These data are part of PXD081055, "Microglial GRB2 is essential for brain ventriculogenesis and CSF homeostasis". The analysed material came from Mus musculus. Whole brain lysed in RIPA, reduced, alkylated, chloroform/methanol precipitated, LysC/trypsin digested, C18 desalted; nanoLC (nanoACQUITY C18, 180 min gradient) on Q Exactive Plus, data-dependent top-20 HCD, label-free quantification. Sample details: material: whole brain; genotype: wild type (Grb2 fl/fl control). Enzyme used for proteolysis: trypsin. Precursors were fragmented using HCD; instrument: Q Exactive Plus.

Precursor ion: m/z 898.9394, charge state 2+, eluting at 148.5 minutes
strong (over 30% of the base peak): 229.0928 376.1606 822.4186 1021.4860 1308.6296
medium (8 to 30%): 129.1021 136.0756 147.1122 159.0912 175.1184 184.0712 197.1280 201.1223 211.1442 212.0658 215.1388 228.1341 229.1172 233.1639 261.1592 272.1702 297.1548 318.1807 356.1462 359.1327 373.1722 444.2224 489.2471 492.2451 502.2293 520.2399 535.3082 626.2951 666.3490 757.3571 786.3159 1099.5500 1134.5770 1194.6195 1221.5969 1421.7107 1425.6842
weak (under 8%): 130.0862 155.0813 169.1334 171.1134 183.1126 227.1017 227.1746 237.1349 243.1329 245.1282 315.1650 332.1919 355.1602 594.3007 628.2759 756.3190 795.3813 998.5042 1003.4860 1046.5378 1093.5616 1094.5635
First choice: NNFLSSLPEEMSSLTK, probability 99%
Mods: none; Theoretical neutral mass: 1795.8662 Da; Precursor mass error: -1.1 ppm; Intensity explained: 56%; Bonds covered: 10 of 15; Protein: Leucine-rich repeat-containing protein 40 (Lrrc40, Q9CRC8); Organism: Mus musculus; Residues the ladder does not order: P8-E9, S12-T15
Interpreted peaks: 129.1021 y1-H2O, 130.0862 y1-NH3, 147.1122 y1, 183.1126 internal LS-H2O, 197.1280 internal LT-H2O, 201.1223 internal LS, 211.1442 internal LP, 212.0658 b2-NH3, 215.1388 internal LT, 227.1017 internal PE, 229.0928 b2, 233.1639 internal FL-CO, 261.1592 internal FL, 356.1462 internal PEE, 359.1327 b3-NH3, 376.1606 b3, 489.2471 b4, 535.3082 y5, 666.3490 y6, 795.3813 y7, 1003.4860 y9-H2O, 1021.4860 y9, 1134.5770 y10, 1221.5969 y11, 1308.6296 y12, 1421.7107 y13